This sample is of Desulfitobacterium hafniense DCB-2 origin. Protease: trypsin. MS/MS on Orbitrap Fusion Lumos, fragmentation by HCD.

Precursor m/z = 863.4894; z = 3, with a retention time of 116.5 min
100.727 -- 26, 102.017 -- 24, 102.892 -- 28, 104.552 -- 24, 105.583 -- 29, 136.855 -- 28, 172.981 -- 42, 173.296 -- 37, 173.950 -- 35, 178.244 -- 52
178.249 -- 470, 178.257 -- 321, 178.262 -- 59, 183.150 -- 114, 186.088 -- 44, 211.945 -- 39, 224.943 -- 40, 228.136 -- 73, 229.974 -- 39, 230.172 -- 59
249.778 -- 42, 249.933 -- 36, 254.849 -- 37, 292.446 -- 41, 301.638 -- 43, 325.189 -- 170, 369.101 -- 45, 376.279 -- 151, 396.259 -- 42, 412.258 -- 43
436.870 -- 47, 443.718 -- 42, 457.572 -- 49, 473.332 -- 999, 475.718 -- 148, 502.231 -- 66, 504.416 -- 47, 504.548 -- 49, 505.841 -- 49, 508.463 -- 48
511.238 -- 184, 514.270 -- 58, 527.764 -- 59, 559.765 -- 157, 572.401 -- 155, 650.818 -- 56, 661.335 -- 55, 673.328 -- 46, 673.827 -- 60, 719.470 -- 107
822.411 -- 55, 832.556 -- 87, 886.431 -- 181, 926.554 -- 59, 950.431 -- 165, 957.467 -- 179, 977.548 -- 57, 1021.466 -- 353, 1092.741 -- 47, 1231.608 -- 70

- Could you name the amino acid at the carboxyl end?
  Lysine [K].

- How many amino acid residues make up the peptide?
  19 residues in total.

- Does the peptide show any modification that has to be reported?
  Yes. On the peptide: a TMT 6/10/11-plex tag on the N-terminus, oxidation on M1 and a TMT 6/10/11-plex tag on K19.

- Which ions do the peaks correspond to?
  - 376.279: y1 +K[+229.1629]
- 473.332: y2 +P
- 572.401: y3 +V
- 719.470: y4 +F
- 832.556: y5 +L
- 514.270: b2 +[+229.1629]-M[+15.9949]H
- 661.335: b3 +F
- 950.431: b6 +SSD
- 475.718: b6^2
- 1021.466: b7 +A
- 511.238: b7^2
- 559.765: b8^2 +P
- 1231.608: b9 +I
- 673.328: b10^2 +N
- 822.411: b13^2 +LNA
- 886.431: b6-64
- 957.467: b7-64
- 502.231: b7-18^2
- 186.088: int NA
- 228.136: int IN
- 325.189: int PIN
- 412.258: int LNAL
- 230.172: intact tag
- 673.827: b10^2 13C

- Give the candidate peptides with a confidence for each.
  [+229.1629]-M[+15.9949]HFSSDAPINLNALLFVPK[+229.1629] - very strong

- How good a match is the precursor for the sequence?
  Calculated m/z 863.4819 implies an error of +8.7 ppm.

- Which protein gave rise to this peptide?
  Chaperone protein HtpG (htpG, Q24VT7), residues 252 to 270.